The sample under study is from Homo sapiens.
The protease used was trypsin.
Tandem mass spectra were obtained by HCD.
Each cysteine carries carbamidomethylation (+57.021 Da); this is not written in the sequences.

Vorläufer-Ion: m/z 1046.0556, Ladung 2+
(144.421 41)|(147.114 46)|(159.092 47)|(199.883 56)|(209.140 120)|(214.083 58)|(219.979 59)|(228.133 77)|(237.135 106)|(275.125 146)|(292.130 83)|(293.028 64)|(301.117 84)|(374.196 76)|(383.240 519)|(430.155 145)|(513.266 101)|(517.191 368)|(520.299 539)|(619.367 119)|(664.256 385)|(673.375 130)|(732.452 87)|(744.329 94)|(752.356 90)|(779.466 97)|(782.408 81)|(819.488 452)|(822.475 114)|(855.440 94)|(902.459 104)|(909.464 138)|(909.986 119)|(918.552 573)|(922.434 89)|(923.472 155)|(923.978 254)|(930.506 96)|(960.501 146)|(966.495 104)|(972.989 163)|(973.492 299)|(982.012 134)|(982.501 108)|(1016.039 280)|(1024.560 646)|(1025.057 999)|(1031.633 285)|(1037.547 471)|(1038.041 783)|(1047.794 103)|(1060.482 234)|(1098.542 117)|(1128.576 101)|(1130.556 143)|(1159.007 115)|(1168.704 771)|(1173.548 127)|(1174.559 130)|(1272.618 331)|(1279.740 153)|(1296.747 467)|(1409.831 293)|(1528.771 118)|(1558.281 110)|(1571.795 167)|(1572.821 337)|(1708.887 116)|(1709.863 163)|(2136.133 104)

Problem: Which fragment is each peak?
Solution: [(147.114, "y1"), (383.240, "y3"), (520.299, "y4"), (619.367, "y5"), (732.452, "y6"), (819.488, "y7"), (918.552, "y8"), (1031.633, "y9"), (1168.704, "y10"), (1296.747, "y11"), (1409.831, "y12"), (822.475, "y14²⁺"), (930.506, "y16²⁺"), (1060.482, "b9"), (1173.548, "b10"), (1272.618, "b11"), (1571.795, "b14"), (1708.887, "b15"), (923.472, "b16²⁺"), (972.989, "b17²⁺"), (1279.740, "y11-NH3"), (214.083, "b2-H2O"), (301.117, "b3-H2O"), (430.155, "b4-H2O"), (517.191, "b5-H2O"), (664.256, "b6-H2O"), (1037.547, "prec-NH3²⁺"), (209.140, "internal VH-CO"), (237.135, "internal VH"), (275.125, "internal HH"), (374.196, "internal VHH"), (923.978, "b16²⁺+i"), (973.492, "b17²⁺+i"), (1038.041, "prec-NH3²⁺+i"), (1174.559, "b10+i")]

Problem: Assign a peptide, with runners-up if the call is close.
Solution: (carb)-STSESFIQHIVSLVHHVK
Confidence: 0.99

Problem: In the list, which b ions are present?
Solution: b9, b10, b11, b14, b15, b16 and b17.

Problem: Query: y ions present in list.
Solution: y1, y3, y4, y5, y6, y7, y8, y9, y10, y11, y12, y14 and y16.